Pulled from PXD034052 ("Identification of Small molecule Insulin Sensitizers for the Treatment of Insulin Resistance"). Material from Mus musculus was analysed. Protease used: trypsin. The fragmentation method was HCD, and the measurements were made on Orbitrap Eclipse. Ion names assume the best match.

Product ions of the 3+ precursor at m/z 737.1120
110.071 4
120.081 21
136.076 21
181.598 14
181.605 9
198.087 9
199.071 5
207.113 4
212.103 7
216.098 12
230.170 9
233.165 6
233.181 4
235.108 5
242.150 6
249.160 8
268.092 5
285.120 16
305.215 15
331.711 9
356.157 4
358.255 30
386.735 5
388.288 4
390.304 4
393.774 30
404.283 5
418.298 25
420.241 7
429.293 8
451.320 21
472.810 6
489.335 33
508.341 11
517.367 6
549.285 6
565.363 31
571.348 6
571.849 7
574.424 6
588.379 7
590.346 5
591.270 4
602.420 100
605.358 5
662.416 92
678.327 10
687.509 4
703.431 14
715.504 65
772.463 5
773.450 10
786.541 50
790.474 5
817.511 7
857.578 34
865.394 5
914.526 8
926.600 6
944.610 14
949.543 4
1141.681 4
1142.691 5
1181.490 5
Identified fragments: y1 451.32, y2 508.34, y3 565.36, y4 662.42, y4^2+ 331.71, y5 790.47, b1 418.30, b2 489.34, b3 602.42, b4 715.50, b5 786.54, b6 857.58, b7 944.61, y5-NH3 773.45, b7-H2O 926.60, b9-H2O 1141.68, a1 390.30, a3 574.42, a4 687.51, int. SQ-H2O 198.09, int. SF-CO 207.11, int. PGG 212.10, int. SQ 216.10, int. SF 235.11, int. LQ 242.15, imm F 120.08, intact tag 305.22, b9-H2O isotope 1142.69
Shortlist:
- [TMTpro]-LALIAASQSFLQPGGK[TMTpro] (0.99)
Elemental formula: C89[13C]14H171N21[15N]4O27
Precursor error: +0.6 ppm
Explained intensity: 67%
Bonds covered: 12 of 15
Source protein: Talin-1 (Tln1, P26039)
Protein's organism: Mus musculus
Measured neutral mass: 2208.314 Da
Termini: one end was not made by the enzyme
Residues whose order the peaks leave open: Q8-L11